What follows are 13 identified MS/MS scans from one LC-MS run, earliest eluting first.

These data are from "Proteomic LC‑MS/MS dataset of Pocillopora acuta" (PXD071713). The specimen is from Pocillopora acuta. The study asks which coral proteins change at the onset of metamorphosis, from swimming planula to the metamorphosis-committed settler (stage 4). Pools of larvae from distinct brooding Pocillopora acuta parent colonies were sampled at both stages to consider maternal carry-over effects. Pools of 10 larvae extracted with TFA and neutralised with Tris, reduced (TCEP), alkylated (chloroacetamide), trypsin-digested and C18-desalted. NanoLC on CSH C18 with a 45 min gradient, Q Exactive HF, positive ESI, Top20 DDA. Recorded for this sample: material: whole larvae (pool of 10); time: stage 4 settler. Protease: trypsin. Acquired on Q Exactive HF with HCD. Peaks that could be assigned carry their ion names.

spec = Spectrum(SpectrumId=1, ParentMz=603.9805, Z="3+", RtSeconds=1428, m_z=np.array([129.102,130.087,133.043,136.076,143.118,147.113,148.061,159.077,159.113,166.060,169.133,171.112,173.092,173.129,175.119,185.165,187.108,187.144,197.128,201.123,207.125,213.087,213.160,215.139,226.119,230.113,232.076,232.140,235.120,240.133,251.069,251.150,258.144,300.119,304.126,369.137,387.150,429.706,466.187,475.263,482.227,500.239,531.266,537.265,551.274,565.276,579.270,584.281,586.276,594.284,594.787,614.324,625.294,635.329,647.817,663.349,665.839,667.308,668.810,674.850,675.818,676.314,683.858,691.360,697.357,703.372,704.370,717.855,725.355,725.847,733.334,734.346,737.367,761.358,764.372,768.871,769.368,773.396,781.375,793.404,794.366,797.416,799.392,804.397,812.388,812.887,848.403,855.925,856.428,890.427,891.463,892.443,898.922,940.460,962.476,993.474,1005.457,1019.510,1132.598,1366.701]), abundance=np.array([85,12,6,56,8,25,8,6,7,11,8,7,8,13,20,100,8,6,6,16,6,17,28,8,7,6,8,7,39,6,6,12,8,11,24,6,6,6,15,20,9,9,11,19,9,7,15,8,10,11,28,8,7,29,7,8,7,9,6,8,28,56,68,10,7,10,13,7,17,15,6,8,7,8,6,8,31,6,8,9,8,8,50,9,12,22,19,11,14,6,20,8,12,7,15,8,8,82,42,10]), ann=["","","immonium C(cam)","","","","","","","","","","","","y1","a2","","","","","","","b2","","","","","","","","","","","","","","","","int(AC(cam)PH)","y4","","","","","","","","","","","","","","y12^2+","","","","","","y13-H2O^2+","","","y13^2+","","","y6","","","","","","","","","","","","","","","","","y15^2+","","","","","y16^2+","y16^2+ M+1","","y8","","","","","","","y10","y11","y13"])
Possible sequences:
* VIAC(cam)PHLGASTVEAQTR (prob. 0.99)
Mods: carbamidomethylation on C4
Error: -0.4 ppm
Intensity explained: 34%

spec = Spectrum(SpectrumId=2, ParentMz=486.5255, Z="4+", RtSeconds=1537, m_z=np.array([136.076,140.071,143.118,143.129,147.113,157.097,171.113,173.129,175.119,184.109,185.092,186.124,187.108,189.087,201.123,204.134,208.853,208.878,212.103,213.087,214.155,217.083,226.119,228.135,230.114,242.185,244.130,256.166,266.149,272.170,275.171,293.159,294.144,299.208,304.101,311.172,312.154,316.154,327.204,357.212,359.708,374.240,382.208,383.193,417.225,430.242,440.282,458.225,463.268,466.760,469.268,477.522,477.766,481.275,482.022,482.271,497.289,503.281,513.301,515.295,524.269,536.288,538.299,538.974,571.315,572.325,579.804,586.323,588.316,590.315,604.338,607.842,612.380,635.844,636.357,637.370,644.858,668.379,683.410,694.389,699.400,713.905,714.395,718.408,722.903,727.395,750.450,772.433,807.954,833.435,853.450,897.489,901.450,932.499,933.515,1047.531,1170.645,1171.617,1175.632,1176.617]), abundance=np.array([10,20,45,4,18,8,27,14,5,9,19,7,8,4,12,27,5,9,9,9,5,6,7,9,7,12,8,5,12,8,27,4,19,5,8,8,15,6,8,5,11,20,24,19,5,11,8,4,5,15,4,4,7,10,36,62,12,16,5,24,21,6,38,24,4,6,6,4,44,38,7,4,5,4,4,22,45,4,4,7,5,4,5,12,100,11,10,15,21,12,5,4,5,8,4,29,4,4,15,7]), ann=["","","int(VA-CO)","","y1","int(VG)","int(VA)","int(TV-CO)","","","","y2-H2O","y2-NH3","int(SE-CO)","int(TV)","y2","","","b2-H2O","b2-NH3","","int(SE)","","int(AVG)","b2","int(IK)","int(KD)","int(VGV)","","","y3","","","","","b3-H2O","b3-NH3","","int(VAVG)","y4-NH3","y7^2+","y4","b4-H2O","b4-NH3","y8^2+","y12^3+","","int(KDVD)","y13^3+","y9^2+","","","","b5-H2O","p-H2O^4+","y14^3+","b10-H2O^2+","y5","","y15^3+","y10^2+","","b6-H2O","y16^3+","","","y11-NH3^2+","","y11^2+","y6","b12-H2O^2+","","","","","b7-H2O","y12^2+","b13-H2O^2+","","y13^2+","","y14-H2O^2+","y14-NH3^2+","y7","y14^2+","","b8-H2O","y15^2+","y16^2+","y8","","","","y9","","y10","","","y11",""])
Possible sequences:
* QTVAVGVIKDVDKSEVAGK (prob. 0.99)
Mods: none
Error: -0.3 ppm
Intensity explained: 80%

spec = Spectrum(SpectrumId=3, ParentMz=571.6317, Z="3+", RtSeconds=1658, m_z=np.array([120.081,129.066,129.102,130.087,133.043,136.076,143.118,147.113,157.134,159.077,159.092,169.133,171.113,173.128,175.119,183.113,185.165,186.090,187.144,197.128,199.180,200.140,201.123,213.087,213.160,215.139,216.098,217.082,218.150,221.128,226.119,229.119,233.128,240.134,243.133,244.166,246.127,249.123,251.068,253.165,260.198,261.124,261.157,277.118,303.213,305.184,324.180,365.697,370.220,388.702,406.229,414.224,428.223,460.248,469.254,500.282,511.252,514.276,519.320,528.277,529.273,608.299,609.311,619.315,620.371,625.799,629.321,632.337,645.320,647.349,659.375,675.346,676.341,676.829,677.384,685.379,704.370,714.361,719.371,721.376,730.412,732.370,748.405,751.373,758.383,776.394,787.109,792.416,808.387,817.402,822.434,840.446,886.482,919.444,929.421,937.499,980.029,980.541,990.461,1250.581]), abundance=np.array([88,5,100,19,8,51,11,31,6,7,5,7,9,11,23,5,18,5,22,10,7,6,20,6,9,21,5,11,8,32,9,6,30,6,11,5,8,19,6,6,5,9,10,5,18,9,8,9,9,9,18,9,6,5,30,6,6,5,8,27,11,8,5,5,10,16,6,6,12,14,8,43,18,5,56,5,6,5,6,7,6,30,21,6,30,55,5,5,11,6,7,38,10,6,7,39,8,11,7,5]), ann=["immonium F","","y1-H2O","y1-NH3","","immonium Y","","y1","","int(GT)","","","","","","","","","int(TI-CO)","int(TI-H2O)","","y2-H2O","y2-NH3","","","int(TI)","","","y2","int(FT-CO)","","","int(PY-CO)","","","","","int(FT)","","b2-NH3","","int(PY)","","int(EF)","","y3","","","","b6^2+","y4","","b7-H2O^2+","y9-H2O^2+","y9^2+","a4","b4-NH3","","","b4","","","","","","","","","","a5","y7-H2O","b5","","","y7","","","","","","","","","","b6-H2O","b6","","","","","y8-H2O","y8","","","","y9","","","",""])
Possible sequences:
* LREEFTPYGTITSAK (prob. 0.99)
Mods: none
Error: -2.8 ppm
Intensity explained: 62%

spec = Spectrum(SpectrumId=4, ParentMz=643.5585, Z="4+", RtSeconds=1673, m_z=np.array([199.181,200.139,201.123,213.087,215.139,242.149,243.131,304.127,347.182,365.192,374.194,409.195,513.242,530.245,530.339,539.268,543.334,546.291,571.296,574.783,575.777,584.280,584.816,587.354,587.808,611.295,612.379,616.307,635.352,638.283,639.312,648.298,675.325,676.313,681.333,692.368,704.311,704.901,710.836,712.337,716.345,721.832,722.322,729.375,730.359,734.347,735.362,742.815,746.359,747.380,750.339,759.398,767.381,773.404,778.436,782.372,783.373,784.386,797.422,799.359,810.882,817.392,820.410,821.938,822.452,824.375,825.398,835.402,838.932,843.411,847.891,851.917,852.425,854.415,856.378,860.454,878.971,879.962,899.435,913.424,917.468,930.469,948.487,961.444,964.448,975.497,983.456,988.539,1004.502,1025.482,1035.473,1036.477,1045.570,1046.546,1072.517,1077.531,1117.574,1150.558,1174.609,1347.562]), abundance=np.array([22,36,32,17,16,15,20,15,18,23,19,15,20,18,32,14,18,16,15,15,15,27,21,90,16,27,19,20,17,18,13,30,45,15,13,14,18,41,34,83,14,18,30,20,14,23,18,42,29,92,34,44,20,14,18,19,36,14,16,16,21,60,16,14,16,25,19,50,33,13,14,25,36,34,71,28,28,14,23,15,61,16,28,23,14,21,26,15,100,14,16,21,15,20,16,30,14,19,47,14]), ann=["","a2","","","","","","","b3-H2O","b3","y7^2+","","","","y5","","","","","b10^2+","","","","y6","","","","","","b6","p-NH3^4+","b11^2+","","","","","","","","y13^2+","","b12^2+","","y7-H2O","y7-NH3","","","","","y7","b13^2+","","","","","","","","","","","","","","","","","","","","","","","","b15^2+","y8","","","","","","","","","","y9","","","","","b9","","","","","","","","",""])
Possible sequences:
* NIHGDTPYHIM(ox)FGPDIC(cam)GPGTKK (prob. 0.99)
Mods: oxidation on M11 and carbamidomethylation on C17
Error: +0.1 ppm
Intensity explained: 27%
Likely co-fragmented peptide: IGLSGSQVELER (2+), giving y4 546.291, y8 917.468, y9 1004.502, y11 1174.609

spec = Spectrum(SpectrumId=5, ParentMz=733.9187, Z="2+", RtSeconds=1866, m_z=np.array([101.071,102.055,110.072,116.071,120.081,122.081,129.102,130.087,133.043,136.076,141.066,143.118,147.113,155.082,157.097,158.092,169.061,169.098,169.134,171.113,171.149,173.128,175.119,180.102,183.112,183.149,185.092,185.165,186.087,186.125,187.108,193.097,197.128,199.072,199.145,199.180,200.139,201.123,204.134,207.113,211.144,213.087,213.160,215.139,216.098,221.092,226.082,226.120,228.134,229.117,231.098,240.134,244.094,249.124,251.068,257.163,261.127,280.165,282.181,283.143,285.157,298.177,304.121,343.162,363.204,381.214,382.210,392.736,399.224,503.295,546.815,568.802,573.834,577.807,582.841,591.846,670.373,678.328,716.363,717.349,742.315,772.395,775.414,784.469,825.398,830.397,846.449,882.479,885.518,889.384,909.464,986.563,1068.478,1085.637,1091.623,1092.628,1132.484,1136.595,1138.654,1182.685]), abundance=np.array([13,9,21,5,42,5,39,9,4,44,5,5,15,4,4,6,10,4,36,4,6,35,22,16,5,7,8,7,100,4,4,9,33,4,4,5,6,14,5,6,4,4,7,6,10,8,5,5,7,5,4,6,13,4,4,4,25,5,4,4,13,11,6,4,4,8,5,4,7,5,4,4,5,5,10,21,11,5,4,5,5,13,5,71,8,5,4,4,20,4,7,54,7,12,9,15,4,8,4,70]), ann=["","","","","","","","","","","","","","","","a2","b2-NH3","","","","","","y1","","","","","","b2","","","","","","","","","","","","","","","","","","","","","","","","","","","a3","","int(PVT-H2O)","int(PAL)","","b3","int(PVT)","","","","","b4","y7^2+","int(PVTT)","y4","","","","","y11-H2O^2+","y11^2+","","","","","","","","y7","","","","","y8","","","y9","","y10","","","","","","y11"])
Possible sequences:
* ANVPVTTPALTLNR (prob. 0.99)
Mods: none
Error: -1.7 ppm
Intensity explained: 38%

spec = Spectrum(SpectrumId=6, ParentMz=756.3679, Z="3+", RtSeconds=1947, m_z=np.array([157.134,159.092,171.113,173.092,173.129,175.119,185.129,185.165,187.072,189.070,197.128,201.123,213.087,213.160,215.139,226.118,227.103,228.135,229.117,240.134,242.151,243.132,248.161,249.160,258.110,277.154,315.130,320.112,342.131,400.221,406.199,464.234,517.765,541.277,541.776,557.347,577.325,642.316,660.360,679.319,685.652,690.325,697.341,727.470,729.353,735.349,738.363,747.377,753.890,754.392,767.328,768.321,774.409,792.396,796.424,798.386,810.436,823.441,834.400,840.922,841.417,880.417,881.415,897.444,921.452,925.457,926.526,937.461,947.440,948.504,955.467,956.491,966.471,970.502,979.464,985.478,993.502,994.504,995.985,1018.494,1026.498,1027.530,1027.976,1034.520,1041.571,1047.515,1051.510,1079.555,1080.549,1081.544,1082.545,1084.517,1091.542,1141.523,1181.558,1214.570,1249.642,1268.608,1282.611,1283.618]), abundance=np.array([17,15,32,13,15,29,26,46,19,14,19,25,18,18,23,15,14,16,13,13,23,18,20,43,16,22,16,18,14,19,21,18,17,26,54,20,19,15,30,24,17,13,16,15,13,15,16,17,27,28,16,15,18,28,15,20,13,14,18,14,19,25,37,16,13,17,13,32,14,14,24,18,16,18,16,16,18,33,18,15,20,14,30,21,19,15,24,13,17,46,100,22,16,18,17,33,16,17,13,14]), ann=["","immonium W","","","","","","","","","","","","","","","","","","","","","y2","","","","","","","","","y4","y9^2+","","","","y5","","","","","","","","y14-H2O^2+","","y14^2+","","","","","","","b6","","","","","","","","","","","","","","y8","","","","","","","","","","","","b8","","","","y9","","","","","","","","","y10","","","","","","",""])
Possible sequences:
* KIWC(cam)FGPEGTGPNM(ox)VIDTTK (prob. 0.90)
Mods: carbamidomethylation on C4 and oxidation on M14
Error: +2.5 ppm
Intensity explained: 11%

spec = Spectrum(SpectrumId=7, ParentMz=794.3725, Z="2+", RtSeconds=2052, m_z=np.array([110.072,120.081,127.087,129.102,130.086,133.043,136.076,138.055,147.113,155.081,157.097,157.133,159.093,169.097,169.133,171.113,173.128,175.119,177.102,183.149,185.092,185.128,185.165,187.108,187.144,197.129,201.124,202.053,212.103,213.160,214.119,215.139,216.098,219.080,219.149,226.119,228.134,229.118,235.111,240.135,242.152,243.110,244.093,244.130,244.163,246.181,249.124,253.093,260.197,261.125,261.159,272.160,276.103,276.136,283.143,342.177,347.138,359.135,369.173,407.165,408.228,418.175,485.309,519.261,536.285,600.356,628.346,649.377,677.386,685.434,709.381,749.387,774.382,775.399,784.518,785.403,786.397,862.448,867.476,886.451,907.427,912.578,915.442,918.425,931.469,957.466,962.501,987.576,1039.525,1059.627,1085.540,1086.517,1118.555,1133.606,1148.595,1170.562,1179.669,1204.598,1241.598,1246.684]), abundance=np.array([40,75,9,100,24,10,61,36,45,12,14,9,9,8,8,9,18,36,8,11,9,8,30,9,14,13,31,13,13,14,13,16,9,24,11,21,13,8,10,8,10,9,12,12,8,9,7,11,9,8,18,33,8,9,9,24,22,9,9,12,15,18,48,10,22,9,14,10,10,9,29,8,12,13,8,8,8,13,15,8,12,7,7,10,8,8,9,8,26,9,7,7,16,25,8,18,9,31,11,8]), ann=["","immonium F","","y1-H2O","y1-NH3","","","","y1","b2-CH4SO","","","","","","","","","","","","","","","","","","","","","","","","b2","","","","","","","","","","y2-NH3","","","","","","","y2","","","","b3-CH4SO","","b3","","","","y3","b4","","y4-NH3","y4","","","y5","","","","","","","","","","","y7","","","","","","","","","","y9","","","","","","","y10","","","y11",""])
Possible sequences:
* AM(ox)QAMGDFAIQFNK (prob. 0.90)
Mods: oxidation on M2
Error: +5.2 ppm
Intensity explained: 30%

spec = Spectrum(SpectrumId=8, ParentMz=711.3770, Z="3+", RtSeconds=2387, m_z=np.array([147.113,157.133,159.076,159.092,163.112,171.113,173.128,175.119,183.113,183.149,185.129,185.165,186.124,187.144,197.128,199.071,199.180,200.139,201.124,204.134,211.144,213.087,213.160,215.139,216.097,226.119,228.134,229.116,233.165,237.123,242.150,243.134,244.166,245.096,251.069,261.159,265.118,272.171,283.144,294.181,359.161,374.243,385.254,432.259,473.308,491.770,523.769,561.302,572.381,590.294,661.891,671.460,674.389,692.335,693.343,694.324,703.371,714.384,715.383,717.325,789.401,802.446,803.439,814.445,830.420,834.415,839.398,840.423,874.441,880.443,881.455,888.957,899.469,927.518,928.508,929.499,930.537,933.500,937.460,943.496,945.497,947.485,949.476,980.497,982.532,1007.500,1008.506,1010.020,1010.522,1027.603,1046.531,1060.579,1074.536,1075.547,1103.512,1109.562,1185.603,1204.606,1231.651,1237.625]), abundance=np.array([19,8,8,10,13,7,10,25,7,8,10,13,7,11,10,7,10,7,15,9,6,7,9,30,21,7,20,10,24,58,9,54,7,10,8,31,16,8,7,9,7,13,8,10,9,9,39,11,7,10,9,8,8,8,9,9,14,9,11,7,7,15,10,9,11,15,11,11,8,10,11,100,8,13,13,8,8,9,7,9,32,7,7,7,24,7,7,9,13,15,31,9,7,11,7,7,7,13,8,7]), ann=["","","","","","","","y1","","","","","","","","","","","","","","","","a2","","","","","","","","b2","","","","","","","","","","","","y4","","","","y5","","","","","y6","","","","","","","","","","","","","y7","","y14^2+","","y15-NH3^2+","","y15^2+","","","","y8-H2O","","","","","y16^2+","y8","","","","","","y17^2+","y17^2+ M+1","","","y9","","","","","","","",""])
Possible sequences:
* IEIPANRYDLLC(cam)LEGISR (prob. 0.99)
Mods: carbamidomethylation on C12
Error: -0.2 ppm
Intensity explained: 27%

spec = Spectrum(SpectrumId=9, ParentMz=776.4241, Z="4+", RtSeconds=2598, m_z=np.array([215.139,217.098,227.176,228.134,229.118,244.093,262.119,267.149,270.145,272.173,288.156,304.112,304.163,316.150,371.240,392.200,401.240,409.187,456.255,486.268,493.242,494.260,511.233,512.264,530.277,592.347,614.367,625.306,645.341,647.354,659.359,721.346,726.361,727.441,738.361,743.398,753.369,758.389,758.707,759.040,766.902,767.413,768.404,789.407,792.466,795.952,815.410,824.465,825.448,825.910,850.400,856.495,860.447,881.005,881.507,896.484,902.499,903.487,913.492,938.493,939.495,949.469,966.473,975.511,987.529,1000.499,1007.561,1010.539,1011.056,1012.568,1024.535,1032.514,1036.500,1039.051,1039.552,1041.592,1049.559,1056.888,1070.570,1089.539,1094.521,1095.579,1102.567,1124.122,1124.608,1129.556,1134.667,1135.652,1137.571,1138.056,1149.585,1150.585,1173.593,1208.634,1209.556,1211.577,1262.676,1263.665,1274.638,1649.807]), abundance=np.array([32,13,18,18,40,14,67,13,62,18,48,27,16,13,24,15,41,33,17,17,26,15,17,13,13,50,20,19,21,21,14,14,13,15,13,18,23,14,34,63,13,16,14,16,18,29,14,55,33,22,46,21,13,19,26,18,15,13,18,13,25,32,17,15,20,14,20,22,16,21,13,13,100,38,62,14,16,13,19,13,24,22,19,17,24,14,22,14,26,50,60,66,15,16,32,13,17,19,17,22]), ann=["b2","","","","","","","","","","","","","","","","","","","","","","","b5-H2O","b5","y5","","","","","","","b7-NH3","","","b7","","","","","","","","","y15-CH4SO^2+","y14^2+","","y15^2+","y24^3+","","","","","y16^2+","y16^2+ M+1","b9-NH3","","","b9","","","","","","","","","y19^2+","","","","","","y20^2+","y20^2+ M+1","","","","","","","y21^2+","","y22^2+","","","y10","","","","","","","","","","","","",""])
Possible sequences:
* TITDVVNIGIGGSDLGPLM(ox)VTEALKPYGKK (prob. 0.90)
Mods: oxidation on M19
Error: -0.3 ppm
Intensity explained: 22%

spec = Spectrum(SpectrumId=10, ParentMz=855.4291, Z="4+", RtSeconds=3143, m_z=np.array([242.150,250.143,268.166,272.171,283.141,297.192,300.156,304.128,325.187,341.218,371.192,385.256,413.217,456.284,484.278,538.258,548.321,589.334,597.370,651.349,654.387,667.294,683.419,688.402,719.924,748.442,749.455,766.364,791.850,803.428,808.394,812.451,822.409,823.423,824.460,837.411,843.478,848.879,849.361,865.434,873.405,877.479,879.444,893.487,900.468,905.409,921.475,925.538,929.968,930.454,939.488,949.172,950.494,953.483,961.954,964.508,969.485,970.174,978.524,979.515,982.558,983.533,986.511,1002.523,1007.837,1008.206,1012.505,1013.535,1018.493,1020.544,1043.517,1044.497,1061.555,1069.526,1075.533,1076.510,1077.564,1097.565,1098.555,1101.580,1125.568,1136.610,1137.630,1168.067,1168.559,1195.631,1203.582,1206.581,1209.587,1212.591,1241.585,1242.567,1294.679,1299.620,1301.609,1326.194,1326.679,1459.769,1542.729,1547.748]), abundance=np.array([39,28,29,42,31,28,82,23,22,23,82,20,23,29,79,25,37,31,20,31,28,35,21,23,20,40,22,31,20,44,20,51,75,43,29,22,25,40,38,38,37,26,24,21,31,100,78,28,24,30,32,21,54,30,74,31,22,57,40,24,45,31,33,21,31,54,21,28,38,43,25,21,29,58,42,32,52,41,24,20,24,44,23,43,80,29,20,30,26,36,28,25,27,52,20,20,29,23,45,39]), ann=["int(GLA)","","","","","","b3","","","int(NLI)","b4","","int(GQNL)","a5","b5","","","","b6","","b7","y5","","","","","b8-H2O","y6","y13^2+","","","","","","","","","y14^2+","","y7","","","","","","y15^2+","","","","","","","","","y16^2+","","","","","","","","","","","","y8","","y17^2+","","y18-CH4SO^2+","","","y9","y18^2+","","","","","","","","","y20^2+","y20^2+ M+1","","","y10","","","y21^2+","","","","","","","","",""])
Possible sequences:
* ADIALIGLAVM(ox)GQNLILNM(ox)NDHGFVVC(cam)AFNR (prob. 0.99)
Mods: oxidation on M11, oxidation on M19 and carbamidomethylation on C27
Error: -3.6 ppm
Intensity explained: 32%

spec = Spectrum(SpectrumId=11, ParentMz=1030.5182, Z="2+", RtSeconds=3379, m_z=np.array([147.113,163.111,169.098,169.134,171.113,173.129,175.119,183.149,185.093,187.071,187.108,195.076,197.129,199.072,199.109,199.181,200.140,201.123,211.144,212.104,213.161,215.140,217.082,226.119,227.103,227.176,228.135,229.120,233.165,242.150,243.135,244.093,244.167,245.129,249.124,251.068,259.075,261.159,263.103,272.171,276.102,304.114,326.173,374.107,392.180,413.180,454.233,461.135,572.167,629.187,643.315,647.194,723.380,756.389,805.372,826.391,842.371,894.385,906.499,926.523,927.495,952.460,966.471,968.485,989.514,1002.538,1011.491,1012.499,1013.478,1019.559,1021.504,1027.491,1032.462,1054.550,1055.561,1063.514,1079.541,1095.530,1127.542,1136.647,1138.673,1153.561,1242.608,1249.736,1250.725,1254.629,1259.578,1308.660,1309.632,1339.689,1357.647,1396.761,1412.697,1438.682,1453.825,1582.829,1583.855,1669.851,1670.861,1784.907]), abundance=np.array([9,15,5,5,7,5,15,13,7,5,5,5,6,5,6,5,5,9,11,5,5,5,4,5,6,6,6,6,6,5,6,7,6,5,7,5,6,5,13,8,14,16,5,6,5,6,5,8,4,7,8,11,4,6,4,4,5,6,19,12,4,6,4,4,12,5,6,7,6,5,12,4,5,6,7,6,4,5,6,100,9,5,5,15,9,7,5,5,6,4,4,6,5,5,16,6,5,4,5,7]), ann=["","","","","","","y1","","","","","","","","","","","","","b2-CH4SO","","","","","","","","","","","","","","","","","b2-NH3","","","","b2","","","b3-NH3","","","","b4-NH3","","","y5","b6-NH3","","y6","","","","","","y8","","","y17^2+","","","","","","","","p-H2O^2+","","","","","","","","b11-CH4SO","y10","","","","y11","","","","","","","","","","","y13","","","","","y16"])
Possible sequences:
* QM(ox)DSEGFIPIGLIASFYR (prob. 0.90)
Mods: oxidation on M2
Error: +6.5 ppm
Intensity explained: 33%

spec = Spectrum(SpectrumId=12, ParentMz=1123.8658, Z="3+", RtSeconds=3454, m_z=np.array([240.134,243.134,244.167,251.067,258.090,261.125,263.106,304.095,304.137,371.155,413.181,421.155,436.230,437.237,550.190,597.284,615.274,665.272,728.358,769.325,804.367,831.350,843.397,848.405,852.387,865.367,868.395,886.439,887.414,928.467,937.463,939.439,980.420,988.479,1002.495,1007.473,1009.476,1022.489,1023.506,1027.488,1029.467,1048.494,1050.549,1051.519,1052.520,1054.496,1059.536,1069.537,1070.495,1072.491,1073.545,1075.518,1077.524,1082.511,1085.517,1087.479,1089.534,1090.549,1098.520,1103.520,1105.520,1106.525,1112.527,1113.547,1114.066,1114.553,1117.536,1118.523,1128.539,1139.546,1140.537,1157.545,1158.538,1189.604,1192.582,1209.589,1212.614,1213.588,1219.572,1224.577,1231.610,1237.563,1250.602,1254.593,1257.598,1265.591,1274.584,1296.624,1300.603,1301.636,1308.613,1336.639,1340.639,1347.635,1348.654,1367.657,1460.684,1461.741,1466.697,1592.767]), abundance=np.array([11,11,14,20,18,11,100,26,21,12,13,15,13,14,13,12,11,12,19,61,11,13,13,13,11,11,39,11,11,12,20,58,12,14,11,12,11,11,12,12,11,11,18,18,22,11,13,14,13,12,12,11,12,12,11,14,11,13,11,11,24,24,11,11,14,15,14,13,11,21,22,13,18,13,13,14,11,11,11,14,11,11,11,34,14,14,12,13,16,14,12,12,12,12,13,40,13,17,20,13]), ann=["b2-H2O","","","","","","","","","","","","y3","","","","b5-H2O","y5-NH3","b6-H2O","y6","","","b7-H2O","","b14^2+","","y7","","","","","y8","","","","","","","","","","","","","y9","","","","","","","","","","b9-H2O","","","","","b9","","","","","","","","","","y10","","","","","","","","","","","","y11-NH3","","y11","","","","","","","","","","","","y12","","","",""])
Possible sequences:
* EKM(ox)DLIDLEDEQIDAEVLDSLAVSMDNFR (prob. 0.90)
Mods: oxidation on M3
Error: +3.4 ppm
Intensity explained: 25%

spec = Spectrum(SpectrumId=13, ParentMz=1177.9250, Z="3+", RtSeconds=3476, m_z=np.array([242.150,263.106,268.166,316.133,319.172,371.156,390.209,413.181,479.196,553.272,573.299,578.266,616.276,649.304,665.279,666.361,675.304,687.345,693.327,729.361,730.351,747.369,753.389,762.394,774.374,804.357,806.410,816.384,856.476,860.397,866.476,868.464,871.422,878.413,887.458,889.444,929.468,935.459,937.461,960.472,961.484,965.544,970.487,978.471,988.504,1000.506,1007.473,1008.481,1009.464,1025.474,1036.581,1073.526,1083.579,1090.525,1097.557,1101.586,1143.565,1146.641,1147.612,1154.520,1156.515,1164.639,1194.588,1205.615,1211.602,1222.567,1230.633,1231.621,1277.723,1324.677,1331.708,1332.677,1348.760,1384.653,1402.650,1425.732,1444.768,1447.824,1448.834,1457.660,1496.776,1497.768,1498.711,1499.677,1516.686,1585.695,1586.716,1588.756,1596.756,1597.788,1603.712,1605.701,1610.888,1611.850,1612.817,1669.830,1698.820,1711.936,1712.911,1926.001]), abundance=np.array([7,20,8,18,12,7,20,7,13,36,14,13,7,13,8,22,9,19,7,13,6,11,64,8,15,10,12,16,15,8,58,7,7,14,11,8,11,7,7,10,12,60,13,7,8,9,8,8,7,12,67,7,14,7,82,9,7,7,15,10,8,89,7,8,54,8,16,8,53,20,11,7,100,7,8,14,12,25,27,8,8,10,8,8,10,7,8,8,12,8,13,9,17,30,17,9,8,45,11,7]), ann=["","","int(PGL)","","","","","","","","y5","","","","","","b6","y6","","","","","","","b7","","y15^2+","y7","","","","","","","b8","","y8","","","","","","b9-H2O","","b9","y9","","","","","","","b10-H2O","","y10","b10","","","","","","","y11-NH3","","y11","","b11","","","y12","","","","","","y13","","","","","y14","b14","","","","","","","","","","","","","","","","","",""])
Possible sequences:
* VLEEGM(ox)VLTIEPGLYFIDATLNPALENPETAR (prob. 0.90)
Mods: oxidation on M6
Error: -9.1 ppm
Intensity explained: 22%